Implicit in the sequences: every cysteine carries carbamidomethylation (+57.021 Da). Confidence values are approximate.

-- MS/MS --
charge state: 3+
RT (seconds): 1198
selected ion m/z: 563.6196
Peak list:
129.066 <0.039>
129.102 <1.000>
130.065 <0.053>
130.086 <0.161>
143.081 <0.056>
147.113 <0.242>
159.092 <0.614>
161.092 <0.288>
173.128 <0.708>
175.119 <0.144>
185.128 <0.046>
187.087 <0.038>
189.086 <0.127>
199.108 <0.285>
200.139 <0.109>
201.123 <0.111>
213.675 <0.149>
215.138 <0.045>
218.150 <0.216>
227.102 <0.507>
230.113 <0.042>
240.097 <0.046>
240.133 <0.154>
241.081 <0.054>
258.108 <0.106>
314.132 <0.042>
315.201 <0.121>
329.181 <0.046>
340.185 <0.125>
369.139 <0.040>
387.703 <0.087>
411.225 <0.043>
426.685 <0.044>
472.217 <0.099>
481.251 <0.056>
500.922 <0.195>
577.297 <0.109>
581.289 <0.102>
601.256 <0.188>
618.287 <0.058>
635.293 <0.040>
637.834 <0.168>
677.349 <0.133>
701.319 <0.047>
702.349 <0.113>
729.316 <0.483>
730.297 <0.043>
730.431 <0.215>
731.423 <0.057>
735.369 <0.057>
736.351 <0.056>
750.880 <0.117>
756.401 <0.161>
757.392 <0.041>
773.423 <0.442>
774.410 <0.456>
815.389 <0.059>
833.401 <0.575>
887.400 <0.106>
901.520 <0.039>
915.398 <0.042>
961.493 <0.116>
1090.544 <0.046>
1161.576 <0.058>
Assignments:
  147.113 y1 +K
  218.150 y2 +A
  635.293 y6
  736.351 y7 +T
  833.401 y8 +P
  961.493 y9 +K
  481.251 y9++
  1090.544 y10 +E
  1161.576 y11 +A
  581.289 y11++
  637.834 y12++ +I
  702.349 y13++ +E
  750.880 y14++ +P
  500.922 y14+++
  189.086 b2 +TS
  129.102 y1-H2O
  130.086 y1-NH3
  200.139 y2-H2O
  201.123 y2-NH3
  329.181 y3-H2O
  815.389 y8-H2O
  161.092 a2
  314.132 internal-SPE
  340.185 internal-PEI
  411.225 internal-PEIA
Potential peptides:
#1 TSPEIAEKPTNSSEAK (0.90)
Mods: none
Molecular formula: C70H117N19O29
Theoretical neutral mass: 1687.8265 Da
Mass error: +6.2 ppm
Intensity explained: 41%
Backbone bonds with an ion: 11 of 15
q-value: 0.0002
From protein: Uncharacterized protein (DPMN_123942, A0A9D4JS11)
Protein's organism: Dreissena polymorpha
Precursor neutral mass: 1687.837 Da
Residues the ladder does not order: T1-S2, N11-E14

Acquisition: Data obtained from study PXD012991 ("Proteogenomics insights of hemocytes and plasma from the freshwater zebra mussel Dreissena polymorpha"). organism=Dreissena polymorpha. The protease here was trypsin. Measured on Q Exactive.